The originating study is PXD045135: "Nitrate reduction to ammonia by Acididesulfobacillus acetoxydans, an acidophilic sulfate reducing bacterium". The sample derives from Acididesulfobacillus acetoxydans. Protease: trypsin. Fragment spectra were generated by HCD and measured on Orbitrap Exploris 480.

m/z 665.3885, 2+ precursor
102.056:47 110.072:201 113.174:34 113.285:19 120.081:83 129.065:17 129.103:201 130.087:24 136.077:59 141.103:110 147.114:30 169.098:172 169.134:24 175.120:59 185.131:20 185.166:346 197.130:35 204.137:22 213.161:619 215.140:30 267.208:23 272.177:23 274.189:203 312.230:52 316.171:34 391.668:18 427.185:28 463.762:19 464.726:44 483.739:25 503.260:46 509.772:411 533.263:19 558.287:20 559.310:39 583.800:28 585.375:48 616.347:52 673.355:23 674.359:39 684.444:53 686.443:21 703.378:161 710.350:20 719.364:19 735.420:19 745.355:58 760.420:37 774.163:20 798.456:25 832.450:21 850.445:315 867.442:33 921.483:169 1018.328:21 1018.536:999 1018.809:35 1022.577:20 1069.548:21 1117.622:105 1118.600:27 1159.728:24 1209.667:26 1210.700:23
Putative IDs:
* VLVPAFSLNDVR, 90%
PTMs: none
Calculated monoisotopic mass: 1328.7452 Da
Intensity explained: 69%
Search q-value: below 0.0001
Protein's organism: Acididesulfobacillus acetoxydans
Neutral mass: 1328.762 Da
Residues whose order the peaks leave open: V1-L2, N9-D10
Fragment matches:
102.056 47 ?
110.072 201 ?
113.174 34 ?
113.285 19 ?
120.081 83 imm F
129.065 17 ?
129.103 201 ?
130.087 24 ?
136.077 59 ?
141.103 110 internal-PA-28
147.114 30 ?
169.098 172 internal-PA
169.134 24 internal-VP-28
175.120 59 y1
185.131 20 ?
185.166 346 a2
197.130 35 internal-VP
204.137 22 ?
213.161 619 b2
215.140 30 ?
267.208 23 ?
272.177 23 ?
274.189 203 y2
312.230 52 b3
316.171 34 ?
391.668 18 ?
427.185 28 ?
463.762 19 ?
464.726 44 ?
483.739 25 ?
503.260 46 y4
509.772 411 y9^2+
533.263 19 ?
558.287 20 ?
559.310 39 y10^2+
583.800 28 ?
585.375 48 ?
616.347 52 y5
673.355 23 ?
674.359 39 ?
684.444 53 ?
686.443 21 ?
703.378 161 y6
710.350 20 ?
719.364 19 ?
735.420 19 ?
745.355 58 ?
760.420 37 ?
774.163 20 ?
798.456 25 ?
832.450 21 ?
850.445 315 y7
867.442 33 ?
921.483 169 y8
1018.328 21 ?
1018.536 999 y9
1018.809 35 ?
1022.577 20 ?
1069.548 21 ?
1117.622 105 ?
1118.600 27 ?
1159.728 24 ?
1209.667 26 ?
1210.700 23 ?